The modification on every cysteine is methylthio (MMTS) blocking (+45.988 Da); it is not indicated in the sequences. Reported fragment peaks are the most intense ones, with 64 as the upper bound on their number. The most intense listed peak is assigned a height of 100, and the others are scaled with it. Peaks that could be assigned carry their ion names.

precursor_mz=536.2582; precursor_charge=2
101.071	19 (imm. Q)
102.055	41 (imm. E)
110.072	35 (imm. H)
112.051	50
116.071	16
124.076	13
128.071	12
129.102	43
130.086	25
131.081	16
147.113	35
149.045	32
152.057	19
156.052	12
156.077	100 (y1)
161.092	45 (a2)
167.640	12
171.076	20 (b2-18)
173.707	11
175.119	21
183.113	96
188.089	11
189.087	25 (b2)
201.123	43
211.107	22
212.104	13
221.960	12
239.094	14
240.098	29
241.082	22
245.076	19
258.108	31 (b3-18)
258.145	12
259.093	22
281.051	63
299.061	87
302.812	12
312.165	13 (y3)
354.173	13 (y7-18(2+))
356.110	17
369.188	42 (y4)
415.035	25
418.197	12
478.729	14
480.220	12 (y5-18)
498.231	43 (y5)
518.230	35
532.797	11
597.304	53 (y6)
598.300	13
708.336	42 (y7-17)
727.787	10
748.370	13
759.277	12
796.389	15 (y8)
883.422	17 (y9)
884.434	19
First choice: TSSAQVEGGVH (confidence 0.99)
Mods: none; Molecular formula: C43H70N14O18; Precursor error: +2.4 ppm; Explained intensity: 37%; Bond coverage: 7 of 10; From protein: Inosine-5'-monophosphate dehydrogenase 2 (IMPDH2, P12268); Residues: 494-504; Neutral mass: 1070.502 Da

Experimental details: The sample was taken from Homo sapiens. Conditions of this sample: strain: HEK293T; material: whole-cell lysate; extract: none (whole-cell digest); pool: Control-PEROXO and HA-PEROXO cells combined, high pH fractionated. The sample was digested using trypsin. The experiment used Q Exactive HF-X as its mass spectrometer.